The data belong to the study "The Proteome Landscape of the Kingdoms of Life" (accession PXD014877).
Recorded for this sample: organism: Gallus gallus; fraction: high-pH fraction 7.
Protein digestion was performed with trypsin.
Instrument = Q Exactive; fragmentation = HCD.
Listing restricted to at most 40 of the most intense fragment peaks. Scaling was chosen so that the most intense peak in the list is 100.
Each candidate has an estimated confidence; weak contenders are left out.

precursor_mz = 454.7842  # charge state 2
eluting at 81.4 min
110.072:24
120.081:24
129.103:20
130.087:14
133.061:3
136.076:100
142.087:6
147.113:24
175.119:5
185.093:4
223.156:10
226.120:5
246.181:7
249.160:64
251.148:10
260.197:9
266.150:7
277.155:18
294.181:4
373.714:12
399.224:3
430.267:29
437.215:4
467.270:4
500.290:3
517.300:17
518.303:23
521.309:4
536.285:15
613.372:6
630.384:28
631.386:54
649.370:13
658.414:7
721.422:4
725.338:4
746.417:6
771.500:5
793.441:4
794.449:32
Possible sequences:
1. HLADVILK [90%]
Modified residues: none; Formula: C42H73N11O11; Error: +5.2 ppm; Intensity explained: 25%; Cleavages seen: 6 of 7; Source protein: Protein RRP5 homolog (PDCD11, A0A8V0ZNQ3); Residues: 517-524; Protein's organism: Gallus gallus; Termini: one end was not made by the enzyme
What each peak is:
110.072 → H immonium
129.103 → y1-H2O
130.087 → y1-NH3
147.113 → y1
223.156 → a2
251.148 → b2
260.197 → y2
399.224 → int(LADV)
437.215 → b4
536.285 → b5
649.370 → b6
658.414 → y6
771.500 → y7